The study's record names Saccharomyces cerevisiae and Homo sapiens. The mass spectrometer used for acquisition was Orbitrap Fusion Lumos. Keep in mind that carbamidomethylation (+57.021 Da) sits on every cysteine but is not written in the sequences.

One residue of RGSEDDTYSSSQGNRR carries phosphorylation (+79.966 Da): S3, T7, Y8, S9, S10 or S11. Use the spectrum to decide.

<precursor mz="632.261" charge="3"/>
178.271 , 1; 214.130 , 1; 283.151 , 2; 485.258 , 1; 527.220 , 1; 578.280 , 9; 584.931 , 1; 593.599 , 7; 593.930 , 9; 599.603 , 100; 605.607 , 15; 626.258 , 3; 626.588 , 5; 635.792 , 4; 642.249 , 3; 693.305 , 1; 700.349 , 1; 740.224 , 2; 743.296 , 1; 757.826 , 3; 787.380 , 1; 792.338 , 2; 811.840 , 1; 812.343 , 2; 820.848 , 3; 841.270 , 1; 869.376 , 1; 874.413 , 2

Site: S3. Peptide: RGS[Phospho]EDDTYSSSQGNRR. ion(s): y10^2 at 578.280, y11^2 at 635.792 and y13^2 at 757.826 | fits: S3 | does not fit: T7. Localization to S3 is in line with y10^2 at 578.280, y11^2 at 635.792 and y13^2 at 757.826; localization to Y8 is not. A fit to y10^2 at 578.280, y11^2 at 635.792 and y13^2 at 757.826 is obtained with S3 and not with S9.

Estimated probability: 99%
Ions assigned: parent-98^3 599.603, y10^2 578.280, parent-17^3 626.588, y11^2 635.792, y13^2 757.826, y15-98^2 820.848, parent-18^3 626.258, b6-98 642.249, b3-98 283.151, y14-98^2 792.338, b6 740.224, y8-17 874.413, b15-98^2 isotope 812.343, b2 214.130, y12^2 693.305, b7-98 743.296, y7-17 787.380, y4-17 485.258, y6-17 700.349, b5-98 527.220, b15-98^2 811.840, b7 841.270